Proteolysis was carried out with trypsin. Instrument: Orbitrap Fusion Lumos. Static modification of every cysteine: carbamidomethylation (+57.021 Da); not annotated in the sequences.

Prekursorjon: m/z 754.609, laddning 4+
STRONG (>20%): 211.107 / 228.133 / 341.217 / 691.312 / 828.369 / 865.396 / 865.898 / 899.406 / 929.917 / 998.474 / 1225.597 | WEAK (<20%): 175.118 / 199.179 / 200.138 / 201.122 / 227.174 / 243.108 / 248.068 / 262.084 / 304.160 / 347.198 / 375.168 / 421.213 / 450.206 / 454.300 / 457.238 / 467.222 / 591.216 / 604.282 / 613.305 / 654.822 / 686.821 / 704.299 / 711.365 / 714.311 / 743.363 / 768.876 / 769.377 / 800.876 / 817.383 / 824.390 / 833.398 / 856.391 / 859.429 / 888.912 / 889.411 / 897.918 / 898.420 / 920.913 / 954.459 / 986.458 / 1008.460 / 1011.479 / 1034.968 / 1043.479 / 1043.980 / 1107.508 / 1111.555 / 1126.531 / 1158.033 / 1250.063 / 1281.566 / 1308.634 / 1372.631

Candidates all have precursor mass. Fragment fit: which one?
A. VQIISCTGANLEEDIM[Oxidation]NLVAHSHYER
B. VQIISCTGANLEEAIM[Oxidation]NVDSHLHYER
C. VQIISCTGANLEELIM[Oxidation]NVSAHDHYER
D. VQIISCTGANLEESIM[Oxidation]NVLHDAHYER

Answer: A

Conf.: 99%
Assigned peaks:
ion	m/z
y1	175.12
y2	304.16
y3	467.22
y4	604.28
y5	691.31
y6	828.37
y7	899.41
y7 2+	450.21
y8	998.47
y9	1111.56
y10	1225.60
y10 2+	613.31
y11	1372.63
y11 2+	686.82
y12 2+	743.36
y13 2+	800.88
y14 2+	865.40
y15 2+	929.92
y16 2+	986.46
y17 2+	1043.48
y19 2+	1107.51
y20 2+	1158.03
y22 2+	1281.57
b2	228.13
b3	341.22
b4	454.30
b8	859.43
y11-CH4SO	1308.63
y11-CH4SO 2+	654.82
y12-CH4SO 2+	711.37
y13-CH4SO 2+	768.88
y14-CH4SO 2+	833.40
y14-H2O 2+	856.39
y15-CH4SO 2+	897.92
y15-H2O 2+	920.91
y16-CH4SO 2+	954.46
y17-CH4SO 2+	1011.48
y17-NH3 2+	1034.97
b2-NH3	211.11
a2	200.14
int. II-CO	199.18
int. IS	201.12
int. II	227.17
int. GAN	243.11
int. SC	248.07
int. CT	262.08
int. IM[Oxidation]N	375.17
y13-CH4SO 2+ isotope	769.38
y14 2+ isotope	865.90
y15-CH4SO 2+ isotope	898.42
y17 2+ isotope	1043.98